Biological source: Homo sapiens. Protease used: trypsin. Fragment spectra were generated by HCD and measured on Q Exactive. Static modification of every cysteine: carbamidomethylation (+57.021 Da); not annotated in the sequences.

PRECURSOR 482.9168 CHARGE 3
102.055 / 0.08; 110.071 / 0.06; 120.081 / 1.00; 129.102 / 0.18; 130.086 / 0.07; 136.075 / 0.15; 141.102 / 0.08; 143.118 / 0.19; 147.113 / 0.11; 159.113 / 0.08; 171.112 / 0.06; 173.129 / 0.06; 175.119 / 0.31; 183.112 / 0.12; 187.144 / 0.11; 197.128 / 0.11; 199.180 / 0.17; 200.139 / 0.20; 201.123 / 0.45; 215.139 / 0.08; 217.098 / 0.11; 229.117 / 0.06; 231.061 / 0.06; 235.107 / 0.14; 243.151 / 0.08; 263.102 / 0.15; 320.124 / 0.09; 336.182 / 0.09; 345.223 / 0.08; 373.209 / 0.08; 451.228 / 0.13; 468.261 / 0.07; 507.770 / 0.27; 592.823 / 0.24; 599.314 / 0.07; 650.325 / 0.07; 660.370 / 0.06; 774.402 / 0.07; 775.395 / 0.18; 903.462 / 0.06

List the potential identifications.
FDGILTEGEGPRR
Match probability: 99%

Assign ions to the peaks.
102.06 -> E immonium, 120.08 -> F immonium, 143.12 -> internal GI-CO, 171.11 -> internal GI, 175.12 -> y1, 187.14 -> internal LT-CO, 197.13 -> internal LT-H2O, 215.14 -> internal LT, 235.11 -> a2, 243.15 -> y4^2, 263.10 -> b2, 320.12 -> b3, 336.18 -> y6^2, 451.23 -> y8^2, 507.77 -> y9^2, 592.82 -> y11^2

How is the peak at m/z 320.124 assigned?
What appears at m/z 320.124 is b3, namely the first 3 residues (FDG), charge 1+.

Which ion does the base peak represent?
The m/z 120.081 peak is F immonium, meaning the immonium ion of phenylalanine.

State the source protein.
ERO1-like protein alpha (ERO1A, Q96HE7), residues 288 to 300.

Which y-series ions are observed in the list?
y1, y4, y6, y8, y9 and y11.